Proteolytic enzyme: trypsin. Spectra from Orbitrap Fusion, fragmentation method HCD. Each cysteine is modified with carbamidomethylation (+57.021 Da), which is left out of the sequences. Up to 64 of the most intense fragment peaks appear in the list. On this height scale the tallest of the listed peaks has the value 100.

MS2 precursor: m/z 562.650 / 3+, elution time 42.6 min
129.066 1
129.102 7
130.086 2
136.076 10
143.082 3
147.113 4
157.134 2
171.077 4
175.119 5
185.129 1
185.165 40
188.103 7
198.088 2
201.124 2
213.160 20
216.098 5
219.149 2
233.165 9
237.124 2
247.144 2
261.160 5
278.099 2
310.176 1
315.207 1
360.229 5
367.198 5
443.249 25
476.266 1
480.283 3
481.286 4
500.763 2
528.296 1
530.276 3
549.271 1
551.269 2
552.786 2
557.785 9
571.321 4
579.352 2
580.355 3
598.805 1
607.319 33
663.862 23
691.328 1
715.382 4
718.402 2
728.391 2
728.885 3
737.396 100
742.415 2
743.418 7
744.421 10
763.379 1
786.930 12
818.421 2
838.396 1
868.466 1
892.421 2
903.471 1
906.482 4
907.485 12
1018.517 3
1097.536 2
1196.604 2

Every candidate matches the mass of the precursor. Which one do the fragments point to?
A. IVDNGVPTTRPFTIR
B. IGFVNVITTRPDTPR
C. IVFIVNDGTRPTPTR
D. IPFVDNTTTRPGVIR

Answer C: IVFIVNDGTRPTPTR.

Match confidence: 0.99
Interpreted peaks:
* 175.119 = y1 +R
* 571.321 = y5
* 443.249 = y8++ +GTR
* 500.763 = y9++ +D
* 557.785 = y10++ +N
* 607.319 = y11++ +V
* 663.862 = y12++ +I
* 737.396 = y13++ +F
* 786.930 = y14++ +V
* 213.160 = b2 +IV
* 360.229 = b3 +F
* 868.466 = y8-NH3
* 1097.536 = y10-NH3
* 549.271 = y10-NH3++
* 1196.604 = y11-NH3
* 598.805 = y11-NH3++
* 728.391 = y13-H2O++
* 728.885 = y13-NH3++
* 185.165 = a2
* 219.149 = int. VF-CO
* 233.165 = int. FI-CO
* 247.144 = int. VF
* 261.160 = int. FI